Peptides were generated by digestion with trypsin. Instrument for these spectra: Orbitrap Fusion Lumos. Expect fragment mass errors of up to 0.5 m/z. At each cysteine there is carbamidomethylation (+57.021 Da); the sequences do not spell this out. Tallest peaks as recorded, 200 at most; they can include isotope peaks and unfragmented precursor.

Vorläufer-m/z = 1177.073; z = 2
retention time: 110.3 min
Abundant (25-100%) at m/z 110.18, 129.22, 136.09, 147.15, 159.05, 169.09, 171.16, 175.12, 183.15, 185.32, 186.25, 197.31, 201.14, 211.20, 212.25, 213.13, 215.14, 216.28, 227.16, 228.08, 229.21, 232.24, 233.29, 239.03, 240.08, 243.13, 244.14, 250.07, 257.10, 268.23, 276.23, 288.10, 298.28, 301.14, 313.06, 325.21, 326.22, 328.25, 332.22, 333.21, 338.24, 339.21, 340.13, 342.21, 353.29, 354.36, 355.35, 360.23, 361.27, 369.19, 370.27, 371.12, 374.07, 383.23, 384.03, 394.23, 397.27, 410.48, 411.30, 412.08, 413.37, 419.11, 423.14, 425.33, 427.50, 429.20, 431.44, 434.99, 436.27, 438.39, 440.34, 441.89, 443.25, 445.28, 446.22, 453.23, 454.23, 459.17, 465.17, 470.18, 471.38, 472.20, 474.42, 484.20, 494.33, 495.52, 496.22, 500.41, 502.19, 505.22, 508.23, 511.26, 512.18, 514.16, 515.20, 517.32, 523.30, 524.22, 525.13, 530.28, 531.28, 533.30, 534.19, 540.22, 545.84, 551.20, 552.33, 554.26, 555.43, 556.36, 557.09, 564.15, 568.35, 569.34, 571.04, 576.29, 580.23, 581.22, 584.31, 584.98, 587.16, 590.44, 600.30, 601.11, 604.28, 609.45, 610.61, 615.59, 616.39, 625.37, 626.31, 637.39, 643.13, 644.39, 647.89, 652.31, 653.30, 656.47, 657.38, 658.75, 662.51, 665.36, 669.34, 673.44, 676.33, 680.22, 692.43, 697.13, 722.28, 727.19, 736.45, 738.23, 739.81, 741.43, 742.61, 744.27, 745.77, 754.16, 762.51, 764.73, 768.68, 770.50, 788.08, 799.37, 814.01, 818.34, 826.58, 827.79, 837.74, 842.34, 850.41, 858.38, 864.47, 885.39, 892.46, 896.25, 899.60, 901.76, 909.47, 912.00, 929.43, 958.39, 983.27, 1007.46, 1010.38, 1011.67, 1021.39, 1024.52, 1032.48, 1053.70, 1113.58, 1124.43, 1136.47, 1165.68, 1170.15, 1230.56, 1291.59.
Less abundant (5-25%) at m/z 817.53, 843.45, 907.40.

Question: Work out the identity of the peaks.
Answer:
175.12 → y1
338.24 → y2
453.23 → y3
524.22 → y4
637.39 → y5
736.45 → y6
864.47 → y7
328.25 → b3
443.25 → b4
530.28 → b5
625.37 → b6-H2O
201.14 → a2
110.18 → imm(H)
136.09 → imm(Y)
525.13 → y4+i

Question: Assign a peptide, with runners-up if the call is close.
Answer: DLVDSLINFGDHYQVLADYR
Probability: 0.99
Other contenders: none

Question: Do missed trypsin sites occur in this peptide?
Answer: No missed cleavages.